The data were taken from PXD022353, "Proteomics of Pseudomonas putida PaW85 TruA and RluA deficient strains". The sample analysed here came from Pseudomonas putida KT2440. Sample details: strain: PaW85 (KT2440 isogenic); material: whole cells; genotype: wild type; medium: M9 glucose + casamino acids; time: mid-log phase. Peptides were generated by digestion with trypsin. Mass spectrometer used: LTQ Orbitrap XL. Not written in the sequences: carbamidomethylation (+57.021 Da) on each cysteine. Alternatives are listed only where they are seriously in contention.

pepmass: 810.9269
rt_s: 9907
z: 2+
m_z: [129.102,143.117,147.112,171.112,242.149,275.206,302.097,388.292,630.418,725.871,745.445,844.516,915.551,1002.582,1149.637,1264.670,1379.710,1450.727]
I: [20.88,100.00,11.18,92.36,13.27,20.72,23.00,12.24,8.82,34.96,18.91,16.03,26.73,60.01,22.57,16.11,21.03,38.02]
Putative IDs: {"AVADDFSAVDEIIKK": "firm, 99%"}
PTMs: none
Chemical formula: C72H117N17O25
Precursor mass error: -0.9 ppm
Backbone bonds with an ion: 12 of 14
Protein's organism: Pseudomonas putida
Observed mass: 1619.839 Da
Residues whose order the peaks leave open: A1-V2, E11-I12
What each peak is: y1 at 147.112 | y2 at 275.206 | y3 at 388.292 | y5 at 630.418 | y6 at 745.445 | y7 at 844.516 | y8 at 915.551 | y9 at 1002.582 | y10 at 1149.637 | y11 at 1264.670 | y12 at 1379.710 | y13 at 1450.727 | y13(2+) at 725.871 | b2 at 171.112 | b3 at 242.149 | y1-18 at 129.102 | a2 at 143.117 | int. ADD at 302.097